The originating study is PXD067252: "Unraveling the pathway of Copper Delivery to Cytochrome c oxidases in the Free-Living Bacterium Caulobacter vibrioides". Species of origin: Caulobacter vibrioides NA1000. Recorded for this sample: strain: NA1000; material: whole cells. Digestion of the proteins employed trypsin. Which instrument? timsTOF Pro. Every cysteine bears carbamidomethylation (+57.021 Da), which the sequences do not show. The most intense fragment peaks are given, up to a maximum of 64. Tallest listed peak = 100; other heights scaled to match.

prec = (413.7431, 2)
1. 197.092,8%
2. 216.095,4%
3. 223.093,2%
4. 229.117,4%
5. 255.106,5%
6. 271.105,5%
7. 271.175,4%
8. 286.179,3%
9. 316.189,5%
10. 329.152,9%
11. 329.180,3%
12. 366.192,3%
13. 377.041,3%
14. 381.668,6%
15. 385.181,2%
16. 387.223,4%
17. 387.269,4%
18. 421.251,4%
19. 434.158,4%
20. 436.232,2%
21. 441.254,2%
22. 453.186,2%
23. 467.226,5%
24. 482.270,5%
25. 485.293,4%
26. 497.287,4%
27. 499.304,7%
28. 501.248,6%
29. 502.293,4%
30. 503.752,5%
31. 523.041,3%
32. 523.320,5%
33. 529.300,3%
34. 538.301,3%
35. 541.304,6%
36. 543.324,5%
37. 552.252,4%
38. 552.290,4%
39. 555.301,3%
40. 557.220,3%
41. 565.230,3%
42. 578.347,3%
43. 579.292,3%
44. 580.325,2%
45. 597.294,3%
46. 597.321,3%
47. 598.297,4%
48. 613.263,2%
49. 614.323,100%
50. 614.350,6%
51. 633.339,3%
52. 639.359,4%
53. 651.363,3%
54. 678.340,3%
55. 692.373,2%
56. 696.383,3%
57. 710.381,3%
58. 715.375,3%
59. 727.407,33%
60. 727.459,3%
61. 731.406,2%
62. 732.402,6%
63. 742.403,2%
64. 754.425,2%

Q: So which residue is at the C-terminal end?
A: Leucine or isoleucine (L/I)

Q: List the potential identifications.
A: VIDRGPGL
ID confidence: probable

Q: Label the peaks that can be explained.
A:
229.117 internal ID
286.179 y3
482.270 y5-NH3
499.304 y5
541.304 b5
597.294 y6-NH3
614.323 y6
710.381 y7-NH3
727.407 y7

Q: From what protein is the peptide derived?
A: histidine kinase (phoR, A0A0H3C6G0), residues 383 to 390.

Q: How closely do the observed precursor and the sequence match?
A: Error +1.0 ppm vs. calculated m/z 413.7427.

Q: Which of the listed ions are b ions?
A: b5.

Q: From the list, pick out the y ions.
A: y3, y5, y6 and y7.